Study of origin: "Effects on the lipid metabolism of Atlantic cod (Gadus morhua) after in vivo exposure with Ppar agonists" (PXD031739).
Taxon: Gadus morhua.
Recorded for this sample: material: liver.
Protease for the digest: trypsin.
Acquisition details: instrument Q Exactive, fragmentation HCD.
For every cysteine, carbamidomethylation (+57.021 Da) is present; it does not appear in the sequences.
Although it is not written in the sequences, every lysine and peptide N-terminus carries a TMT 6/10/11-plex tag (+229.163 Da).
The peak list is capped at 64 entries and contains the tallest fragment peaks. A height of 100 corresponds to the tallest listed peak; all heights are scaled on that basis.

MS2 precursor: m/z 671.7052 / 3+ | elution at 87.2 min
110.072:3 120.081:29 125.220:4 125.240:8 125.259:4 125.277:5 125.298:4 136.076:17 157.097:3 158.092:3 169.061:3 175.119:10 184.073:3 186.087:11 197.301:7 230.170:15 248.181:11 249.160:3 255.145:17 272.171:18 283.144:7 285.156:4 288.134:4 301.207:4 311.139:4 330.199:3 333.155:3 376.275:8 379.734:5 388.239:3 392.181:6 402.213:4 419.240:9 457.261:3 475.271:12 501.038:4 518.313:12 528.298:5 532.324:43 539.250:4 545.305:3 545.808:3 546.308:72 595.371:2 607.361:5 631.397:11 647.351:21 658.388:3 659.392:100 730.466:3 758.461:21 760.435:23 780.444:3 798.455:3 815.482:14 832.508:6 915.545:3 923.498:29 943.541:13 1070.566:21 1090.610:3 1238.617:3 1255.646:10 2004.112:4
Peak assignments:
* 175.119 = y1 +R
* 272.171 = y2 +P
* 419.240 = y3 +F
* 532.324 = y4 +L
* 647.351 = y5 +D
* 760.435 = y6 +L
* 923.498 = y7 +Y
* 1070.566 = y8 +F
* 1255.646 = y10 +GQ
* 301.207 = b1 +A
* 388.239 = b2 +S
* 475.271 = b3 +S
* 546.308 = b4 +A
* 659.392 = b5 +L
* 758.461 = b6 +V
* 815.482 = b7 +G
* 943.541 = b8 +Q
* 1090.610 = b9 +F
* 158.092 = y1-17
* 255.145 = y2-17
* 402.213 = y3-17
* 1238.617 = y10-17
* 457.261 = b3-18
* 528.298 = b4-18
* 518.313 = a4
* 631.397 = a5
* 730.466 = a6
* 915.545 = a8
* 157.097 = internal VG
* 186.087 = internal GQ
* 283.144 = internal FY-28
* 285.156 = internal VGQ
* 311.139 = internal FY
* 333.155 = internal GQF
* 392.181 = internal YLD
* 539.250 = internal FYLD
* 120.081 = F immonium
* 136.076 = Y immonium
* 230.170 = tag ion
Interpretation: ASSALVGQFYLDLFPR (near certain, 99%)
Theoretical neutral mass: 2012.0934 Da
Mass error: +0.2 ppm
Explained intensity: 85%